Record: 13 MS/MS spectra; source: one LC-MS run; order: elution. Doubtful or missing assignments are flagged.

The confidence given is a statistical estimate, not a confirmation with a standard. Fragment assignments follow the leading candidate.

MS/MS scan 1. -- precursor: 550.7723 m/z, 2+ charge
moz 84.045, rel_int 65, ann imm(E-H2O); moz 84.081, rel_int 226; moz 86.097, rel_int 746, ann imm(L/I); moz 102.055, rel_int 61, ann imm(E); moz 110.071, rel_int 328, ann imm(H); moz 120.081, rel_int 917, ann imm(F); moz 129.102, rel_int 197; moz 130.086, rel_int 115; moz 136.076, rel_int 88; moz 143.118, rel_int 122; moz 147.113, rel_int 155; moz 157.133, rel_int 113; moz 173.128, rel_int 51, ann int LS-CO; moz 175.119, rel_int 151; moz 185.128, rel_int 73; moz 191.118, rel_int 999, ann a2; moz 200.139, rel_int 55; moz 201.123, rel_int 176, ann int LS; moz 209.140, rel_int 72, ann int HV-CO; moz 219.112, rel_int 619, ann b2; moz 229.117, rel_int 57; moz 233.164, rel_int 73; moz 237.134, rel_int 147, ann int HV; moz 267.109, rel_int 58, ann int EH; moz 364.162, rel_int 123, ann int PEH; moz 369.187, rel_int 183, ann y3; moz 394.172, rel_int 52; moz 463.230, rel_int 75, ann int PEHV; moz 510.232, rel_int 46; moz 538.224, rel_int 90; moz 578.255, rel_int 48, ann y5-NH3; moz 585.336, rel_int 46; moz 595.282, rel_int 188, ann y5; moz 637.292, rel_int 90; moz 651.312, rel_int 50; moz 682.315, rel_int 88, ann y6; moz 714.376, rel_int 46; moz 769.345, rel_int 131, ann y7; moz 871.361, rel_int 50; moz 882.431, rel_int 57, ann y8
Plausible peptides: {"AFLSSPEHVN": "99%"}
Cleavage: one end was not made by the enzyme; Order not fixed by the main ion series: A1-F2, P6-E7, H8-N10

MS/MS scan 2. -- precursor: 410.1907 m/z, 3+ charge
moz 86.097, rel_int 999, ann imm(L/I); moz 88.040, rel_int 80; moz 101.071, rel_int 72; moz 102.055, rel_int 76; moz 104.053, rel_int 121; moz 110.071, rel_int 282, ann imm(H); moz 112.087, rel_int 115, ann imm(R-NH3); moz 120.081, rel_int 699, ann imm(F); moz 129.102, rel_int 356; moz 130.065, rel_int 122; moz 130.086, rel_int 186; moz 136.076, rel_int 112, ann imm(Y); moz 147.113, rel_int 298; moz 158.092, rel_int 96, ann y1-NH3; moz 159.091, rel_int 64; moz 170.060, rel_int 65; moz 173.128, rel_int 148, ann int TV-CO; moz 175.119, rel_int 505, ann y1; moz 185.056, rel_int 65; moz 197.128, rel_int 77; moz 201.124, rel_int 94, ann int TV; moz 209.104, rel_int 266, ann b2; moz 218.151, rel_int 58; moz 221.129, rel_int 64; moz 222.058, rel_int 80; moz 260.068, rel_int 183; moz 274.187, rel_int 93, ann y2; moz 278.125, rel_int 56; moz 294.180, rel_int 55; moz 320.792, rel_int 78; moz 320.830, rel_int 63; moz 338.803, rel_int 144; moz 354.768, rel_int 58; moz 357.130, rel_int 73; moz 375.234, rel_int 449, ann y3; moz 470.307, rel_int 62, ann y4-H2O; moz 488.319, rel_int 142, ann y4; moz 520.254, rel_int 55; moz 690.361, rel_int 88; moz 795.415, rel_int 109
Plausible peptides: {"AHC(+119.00)YFLTVR": "85%"}
Source protein: Peroxisomal acyl-coenzyme A oxidase 2 (Acox2, Q9QXD1); Species: Mus musculus; Order not fixed by the main ion series: A1-H2, C3-F5

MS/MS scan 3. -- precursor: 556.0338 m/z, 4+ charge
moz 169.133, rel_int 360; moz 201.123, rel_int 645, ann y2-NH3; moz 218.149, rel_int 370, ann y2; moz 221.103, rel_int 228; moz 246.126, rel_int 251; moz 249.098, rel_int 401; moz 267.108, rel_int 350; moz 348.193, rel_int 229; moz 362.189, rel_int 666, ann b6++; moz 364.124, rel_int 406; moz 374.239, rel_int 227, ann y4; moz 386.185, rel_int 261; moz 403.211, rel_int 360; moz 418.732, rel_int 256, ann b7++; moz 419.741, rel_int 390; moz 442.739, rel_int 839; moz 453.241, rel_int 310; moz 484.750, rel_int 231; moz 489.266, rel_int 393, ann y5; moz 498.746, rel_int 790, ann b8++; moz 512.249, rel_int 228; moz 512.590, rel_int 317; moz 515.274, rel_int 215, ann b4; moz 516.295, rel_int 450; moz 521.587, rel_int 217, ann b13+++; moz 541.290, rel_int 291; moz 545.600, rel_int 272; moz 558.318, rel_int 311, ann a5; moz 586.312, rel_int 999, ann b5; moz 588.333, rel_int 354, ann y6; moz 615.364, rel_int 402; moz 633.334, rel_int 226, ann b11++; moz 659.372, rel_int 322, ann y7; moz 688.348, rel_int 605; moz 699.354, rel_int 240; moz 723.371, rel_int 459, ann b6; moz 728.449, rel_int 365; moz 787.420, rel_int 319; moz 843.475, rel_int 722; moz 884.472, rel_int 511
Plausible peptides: {"RINMAHLC(+57.02)IVGC(+57.02)HAVN(+0.98)GVAK": "98%"}
Source protein: Glycogen phosphorylase, liver form (Pygl, Q9ET01); Species: Mus musculus; Order not fixed by the main ion series: R1-M4, I9-G11, C12-H13, G17-V18, A19-K20

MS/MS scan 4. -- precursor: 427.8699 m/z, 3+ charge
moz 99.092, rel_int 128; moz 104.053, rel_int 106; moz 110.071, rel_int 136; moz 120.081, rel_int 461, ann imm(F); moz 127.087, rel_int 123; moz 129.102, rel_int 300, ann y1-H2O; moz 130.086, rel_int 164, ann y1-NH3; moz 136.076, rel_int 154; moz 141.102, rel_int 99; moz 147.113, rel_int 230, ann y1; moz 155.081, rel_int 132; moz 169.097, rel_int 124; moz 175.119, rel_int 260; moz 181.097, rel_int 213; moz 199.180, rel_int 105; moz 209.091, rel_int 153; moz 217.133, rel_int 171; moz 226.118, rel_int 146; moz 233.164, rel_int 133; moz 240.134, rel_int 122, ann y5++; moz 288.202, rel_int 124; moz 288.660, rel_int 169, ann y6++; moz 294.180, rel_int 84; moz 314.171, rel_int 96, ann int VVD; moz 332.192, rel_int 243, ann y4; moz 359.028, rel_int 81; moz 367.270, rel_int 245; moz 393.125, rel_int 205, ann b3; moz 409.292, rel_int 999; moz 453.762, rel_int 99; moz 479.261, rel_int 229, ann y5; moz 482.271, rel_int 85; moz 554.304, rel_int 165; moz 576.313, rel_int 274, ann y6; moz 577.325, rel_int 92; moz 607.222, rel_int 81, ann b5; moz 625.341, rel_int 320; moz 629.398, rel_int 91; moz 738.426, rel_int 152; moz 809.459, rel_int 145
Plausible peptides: {"C(+119.00)AVVDVPFGGAK": "85%"}
Source protein: Glutamate dehydrogenase 1, mitochondrial (Glud1, P26443); Species: Mus musculus; Order not fixed by the main ion series: C1-V3, V4-D5, G9-A11

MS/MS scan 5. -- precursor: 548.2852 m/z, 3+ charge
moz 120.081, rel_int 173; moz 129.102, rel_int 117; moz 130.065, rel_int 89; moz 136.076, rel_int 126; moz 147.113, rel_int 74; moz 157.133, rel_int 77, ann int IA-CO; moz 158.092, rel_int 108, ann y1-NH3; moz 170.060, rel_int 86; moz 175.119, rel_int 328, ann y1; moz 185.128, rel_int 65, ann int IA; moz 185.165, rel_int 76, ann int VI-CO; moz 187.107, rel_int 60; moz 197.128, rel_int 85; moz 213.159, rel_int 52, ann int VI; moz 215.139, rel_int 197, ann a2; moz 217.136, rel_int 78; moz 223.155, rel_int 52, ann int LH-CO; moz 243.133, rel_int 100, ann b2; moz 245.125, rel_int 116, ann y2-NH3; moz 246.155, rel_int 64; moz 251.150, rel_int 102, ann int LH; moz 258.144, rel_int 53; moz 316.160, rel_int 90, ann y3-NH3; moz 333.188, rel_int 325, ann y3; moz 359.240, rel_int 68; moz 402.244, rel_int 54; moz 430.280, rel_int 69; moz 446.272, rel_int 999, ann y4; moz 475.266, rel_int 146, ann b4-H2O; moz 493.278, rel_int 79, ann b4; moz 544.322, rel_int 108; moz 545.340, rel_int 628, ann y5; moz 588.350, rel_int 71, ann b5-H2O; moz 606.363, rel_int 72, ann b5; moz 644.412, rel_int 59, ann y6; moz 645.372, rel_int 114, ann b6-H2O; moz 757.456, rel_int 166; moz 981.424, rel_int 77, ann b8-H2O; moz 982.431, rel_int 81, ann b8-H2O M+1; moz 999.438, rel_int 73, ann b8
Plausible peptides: {"ELLHLGC(+119.00)NVVIASR": "85%"}
Source protein: Peroxisomal trans-2-enoyl-CoA reductase (Pecr, Q99MZ7); Species: Mus musculus; Order not fixed by the main ion series: E1-L2, L3-H4, G6-N8, A12-S13

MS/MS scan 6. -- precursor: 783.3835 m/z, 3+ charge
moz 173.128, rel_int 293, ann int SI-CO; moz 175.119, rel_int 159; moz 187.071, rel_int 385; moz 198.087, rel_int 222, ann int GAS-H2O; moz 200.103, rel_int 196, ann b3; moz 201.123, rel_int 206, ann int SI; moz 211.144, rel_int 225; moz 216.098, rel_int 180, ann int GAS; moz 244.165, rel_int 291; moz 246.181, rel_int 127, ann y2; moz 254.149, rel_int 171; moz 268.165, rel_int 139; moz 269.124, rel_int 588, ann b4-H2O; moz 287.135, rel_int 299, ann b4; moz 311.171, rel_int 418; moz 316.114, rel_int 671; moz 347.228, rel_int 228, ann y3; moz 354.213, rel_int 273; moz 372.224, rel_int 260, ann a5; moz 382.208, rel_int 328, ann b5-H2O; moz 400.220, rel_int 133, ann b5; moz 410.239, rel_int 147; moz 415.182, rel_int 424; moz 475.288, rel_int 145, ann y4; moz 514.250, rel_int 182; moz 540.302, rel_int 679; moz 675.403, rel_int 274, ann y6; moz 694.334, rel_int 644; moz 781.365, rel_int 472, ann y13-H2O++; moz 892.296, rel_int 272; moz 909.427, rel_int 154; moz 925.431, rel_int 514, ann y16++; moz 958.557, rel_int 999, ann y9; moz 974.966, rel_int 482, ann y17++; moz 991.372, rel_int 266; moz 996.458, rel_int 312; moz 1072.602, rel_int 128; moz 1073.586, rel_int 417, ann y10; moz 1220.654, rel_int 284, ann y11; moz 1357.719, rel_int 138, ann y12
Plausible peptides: {"AGASIVGVNC(+119.00)HFDPSVSLQTVK": "85%"}
Source protein: Betaine--homocysteine S-methyltransferase 1 (Bhmt, O35490); Species: Mus musculus; Order not fixed by the main ion series: A1-A3, G7-C10, P14-V16, S17-L18, V21-K22

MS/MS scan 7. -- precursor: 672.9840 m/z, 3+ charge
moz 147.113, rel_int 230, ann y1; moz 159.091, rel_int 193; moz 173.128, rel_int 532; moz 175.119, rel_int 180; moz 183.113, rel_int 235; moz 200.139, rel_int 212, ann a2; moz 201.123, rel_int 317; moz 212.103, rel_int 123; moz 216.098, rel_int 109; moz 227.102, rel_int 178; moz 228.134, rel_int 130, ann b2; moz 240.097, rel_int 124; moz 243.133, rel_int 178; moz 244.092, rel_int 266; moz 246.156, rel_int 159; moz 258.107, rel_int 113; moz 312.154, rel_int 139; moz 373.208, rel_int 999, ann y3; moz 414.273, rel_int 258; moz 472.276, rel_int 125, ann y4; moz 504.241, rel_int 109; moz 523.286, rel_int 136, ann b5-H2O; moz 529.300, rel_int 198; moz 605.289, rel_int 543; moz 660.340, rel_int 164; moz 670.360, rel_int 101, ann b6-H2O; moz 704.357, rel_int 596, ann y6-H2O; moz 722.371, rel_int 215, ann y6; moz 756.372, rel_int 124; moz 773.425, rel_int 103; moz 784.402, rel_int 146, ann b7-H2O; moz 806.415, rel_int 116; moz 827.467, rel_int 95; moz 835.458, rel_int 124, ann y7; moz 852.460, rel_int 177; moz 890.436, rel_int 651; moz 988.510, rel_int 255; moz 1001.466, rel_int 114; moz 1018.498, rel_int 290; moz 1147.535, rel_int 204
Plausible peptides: {"QVIEAFNASC(+119.00)LSYVPEK": "40%"}

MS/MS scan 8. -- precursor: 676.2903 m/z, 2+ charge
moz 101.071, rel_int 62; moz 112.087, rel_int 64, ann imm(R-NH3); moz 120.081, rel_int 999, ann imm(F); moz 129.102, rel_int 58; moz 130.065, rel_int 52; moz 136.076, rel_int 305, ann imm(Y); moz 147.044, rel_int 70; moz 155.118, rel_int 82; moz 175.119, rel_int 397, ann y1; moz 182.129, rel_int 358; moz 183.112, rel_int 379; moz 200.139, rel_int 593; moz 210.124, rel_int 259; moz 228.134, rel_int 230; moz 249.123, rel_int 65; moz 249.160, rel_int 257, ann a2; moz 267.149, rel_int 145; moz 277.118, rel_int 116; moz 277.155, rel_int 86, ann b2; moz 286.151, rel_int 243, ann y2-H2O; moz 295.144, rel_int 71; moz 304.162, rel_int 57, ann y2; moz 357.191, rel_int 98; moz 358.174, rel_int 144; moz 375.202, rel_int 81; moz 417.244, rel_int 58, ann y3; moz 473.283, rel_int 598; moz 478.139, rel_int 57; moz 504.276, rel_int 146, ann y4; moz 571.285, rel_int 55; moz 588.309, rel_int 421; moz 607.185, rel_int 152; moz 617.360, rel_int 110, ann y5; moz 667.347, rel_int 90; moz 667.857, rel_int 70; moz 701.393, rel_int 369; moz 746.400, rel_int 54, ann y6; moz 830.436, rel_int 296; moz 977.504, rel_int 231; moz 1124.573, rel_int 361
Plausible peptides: {"LYFEELSLER and an iron(III) ion in place of three protons (+52.911 Da), position not fixed by the fragments": "90%"}
Source protein: Carbamoyl-phosphate synthase [ammonia], mitochondrial (Cps1, Q8C196); Species: Mus musculus

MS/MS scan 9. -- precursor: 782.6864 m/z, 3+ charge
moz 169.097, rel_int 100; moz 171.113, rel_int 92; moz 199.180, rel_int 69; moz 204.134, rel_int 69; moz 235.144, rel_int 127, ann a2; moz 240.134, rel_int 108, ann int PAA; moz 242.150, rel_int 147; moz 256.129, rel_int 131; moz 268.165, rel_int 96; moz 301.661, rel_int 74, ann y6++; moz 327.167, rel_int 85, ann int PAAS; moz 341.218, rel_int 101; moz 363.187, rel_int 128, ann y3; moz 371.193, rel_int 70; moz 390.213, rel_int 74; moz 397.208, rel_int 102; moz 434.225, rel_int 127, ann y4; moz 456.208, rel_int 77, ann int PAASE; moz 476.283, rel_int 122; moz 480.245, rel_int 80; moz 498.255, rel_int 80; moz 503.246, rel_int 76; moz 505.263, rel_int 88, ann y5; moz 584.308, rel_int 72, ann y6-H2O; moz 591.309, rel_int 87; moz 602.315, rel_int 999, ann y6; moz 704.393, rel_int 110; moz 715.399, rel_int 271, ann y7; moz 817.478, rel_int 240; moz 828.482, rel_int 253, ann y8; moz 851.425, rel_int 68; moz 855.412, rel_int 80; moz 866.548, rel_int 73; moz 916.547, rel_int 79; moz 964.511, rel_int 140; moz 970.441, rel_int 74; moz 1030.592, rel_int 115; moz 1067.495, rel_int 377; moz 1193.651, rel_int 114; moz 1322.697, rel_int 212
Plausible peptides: {"VYEGSILEADC(+57.02)DILIPAASEK with an iron(III) ion in place of three protons (+52.911 Da); the site is not settled": "40%"}

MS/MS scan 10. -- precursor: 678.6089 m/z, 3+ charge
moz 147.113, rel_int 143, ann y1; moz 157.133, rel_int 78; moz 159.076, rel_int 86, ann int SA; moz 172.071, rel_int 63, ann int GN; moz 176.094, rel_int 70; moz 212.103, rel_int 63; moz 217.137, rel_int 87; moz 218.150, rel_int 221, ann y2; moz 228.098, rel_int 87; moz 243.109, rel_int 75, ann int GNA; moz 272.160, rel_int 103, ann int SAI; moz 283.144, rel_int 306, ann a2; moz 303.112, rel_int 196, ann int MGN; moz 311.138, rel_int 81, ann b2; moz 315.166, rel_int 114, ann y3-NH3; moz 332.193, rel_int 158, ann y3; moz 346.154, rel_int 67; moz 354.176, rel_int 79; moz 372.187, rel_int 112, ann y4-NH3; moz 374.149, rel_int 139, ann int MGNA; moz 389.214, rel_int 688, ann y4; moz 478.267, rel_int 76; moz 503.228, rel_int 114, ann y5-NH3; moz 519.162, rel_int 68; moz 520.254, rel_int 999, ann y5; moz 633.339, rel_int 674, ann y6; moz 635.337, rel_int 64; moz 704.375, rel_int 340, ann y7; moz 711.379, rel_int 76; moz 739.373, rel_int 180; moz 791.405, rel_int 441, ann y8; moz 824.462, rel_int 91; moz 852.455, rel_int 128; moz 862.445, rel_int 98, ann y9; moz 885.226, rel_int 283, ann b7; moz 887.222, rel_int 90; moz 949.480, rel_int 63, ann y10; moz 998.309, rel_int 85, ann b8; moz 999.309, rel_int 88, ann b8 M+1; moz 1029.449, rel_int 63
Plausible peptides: {"YFDSFGDLSSASAIMGNAK plus an iron(III) ion in place of three protons (+52.911 Da), site not determined": "90%"}

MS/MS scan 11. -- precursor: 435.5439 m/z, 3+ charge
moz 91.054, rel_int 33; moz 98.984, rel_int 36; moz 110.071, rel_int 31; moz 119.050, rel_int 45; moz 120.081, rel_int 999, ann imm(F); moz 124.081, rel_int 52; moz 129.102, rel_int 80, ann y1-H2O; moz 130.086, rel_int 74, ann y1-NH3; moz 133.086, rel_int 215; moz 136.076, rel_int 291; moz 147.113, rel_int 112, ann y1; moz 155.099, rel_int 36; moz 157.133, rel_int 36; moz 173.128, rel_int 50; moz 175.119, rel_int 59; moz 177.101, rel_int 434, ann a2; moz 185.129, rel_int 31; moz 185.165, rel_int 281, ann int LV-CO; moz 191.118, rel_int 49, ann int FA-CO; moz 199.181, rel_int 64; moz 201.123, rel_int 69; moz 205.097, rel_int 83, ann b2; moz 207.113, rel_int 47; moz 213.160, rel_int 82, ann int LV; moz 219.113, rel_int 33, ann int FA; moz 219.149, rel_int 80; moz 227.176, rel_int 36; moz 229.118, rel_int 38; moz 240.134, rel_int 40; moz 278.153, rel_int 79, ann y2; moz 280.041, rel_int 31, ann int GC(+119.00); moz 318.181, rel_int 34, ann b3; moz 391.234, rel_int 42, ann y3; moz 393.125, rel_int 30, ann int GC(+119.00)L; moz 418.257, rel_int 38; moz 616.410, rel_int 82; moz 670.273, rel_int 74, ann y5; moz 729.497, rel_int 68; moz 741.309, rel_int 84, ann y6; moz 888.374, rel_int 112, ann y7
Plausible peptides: {"GFLVFAGC(+119.00)LMK": "90%"}
Source protein: D-beta-hydroxybutyrate dehydrogenase, mitochondrial (Bdh1, Q80XN0); Species: Mus musculus; Order not fixed by the main ion series: G1-F2, G7-C8

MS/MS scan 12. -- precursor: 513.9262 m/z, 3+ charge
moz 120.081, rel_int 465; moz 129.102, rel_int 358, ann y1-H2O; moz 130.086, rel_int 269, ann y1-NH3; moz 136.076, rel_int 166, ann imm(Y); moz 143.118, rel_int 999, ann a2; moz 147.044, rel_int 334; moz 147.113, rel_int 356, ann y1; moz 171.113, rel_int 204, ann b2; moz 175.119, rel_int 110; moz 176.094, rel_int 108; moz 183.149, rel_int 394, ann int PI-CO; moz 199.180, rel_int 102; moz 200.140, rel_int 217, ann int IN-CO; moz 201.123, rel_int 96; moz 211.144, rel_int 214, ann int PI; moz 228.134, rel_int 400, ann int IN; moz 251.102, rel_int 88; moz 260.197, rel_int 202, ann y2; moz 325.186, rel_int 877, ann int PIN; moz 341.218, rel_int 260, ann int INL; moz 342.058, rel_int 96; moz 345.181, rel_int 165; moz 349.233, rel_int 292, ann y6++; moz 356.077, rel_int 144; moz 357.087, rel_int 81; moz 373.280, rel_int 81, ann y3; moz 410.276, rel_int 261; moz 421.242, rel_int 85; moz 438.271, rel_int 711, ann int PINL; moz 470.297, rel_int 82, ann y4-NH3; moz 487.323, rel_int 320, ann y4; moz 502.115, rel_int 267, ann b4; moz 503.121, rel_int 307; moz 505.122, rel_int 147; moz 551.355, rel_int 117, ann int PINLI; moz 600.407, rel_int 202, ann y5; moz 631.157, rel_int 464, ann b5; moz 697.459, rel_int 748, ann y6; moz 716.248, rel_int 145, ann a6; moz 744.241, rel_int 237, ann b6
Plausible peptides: {"GIDYEIVPINLIK + an iron(III) ion in place of three protons (+52.911 Da) (site open)": "90%"}
Source protein: Maleylacetoacetate isomerase (Gstz1, Q9WVL0); Species: Mus musculus

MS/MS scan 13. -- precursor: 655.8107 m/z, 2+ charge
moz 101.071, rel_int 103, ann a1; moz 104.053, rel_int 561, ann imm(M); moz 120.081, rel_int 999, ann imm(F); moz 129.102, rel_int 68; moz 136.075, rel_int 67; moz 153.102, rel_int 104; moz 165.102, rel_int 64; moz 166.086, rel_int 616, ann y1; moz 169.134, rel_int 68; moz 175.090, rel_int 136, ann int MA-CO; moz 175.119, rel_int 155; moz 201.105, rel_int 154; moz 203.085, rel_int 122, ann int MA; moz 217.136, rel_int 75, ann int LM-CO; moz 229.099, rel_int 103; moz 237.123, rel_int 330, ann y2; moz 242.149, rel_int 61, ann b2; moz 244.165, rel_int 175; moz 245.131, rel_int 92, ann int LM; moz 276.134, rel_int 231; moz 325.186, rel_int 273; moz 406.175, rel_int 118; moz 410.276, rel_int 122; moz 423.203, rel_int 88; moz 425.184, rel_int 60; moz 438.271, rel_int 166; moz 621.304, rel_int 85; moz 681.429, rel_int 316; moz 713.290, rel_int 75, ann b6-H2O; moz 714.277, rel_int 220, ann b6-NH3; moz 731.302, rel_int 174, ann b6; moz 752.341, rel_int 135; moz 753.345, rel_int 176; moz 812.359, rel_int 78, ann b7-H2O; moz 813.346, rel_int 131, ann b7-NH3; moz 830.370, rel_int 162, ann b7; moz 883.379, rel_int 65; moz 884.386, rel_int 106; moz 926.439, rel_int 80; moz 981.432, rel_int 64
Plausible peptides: {"QLMDNEVLMAF": "99%"}
Source protein: Microsomal glutathione S-transferase 1 (Mgst1, Q91VS7); Species: Mus musculus; Cleavage: one end was not made by the enzyme; Order not fixed by the main ion series: Q1-L2, M3-E6, L8-M9

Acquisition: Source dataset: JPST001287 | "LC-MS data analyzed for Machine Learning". The sample was prepared from Mus musculus. The sample: strain: C57BL/6; material: liver; health: healthy adult male; extract: tryptic and Lys-C peptides. The digestion used trypsin. Data were collected on Q Exactive.